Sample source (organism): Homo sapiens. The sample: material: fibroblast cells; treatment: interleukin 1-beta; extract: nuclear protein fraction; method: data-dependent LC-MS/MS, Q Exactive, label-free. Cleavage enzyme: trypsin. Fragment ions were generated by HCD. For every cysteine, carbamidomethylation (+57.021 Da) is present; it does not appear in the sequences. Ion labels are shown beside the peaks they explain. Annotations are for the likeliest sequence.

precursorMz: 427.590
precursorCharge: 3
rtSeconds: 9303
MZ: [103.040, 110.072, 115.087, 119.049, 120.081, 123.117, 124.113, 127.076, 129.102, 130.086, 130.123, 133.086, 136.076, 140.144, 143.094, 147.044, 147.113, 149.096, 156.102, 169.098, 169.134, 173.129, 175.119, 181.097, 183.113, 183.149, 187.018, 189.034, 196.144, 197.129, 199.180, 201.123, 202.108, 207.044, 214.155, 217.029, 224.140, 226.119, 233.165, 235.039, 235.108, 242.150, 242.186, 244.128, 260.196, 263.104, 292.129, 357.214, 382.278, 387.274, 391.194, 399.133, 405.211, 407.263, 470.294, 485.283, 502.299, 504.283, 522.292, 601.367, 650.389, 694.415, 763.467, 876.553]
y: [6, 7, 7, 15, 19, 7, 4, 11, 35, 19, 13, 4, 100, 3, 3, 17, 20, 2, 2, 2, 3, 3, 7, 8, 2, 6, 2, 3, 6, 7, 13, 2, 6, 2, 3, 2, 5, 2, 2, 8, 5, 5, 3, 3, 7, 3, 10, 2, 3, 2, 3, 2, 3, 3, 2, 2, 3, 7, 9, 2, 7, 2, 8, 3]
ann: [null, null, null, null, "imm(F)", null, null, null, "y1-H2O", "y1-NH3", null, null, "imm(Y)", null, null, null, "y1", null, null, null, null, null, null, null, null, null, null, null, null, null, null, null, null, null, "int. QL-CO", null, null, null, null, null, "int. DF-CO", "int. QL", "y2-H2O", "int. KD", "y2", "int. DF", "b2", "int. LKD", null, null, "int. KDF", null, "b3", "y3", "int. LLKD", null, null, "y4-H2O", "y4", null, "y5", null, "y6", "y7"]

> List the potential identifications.
  YQLLLKDFLK	0.90

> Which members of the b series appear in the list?
b2 and b3.